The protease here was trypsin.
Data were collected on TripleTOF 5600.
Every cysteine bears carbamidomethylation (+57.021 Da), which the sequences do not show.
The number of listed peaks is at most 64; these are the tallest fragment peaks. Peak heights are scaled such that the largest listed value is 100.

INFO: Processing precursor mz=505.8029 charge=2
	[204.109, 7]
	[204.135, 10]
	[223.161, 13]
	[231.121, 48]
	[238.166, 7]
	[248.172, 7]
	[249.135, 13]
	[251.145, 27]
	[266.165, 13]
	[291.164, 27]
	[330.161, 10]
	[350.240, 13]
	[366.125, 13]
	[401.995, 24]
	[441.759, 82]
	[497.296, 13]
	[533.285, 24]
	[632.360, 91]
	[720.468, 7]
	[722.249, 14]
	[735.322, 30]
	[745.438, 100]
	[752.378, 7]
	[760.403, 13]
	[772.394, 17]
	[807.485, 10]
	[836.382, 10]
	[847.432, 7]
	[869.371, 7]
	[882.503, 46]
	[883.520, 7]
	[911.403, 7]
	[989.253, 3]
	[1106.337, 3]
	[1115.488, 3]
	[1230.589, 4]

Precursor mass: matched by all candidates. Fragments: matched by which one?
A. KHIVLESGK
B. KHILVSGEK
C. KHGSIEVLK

A

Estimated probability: 99%
Fragment ions: 204.135 y2 | 238.166 a2 | 249.135 b2-NH3 | 266.165 b2 | 291.164 y3 | 441.759 y8^2 | 497.296 precursor-NH3^2 | 533.285 y5 | 632.360 y6 | 745.438 y7 | 807.485 b7 | 882.503 y8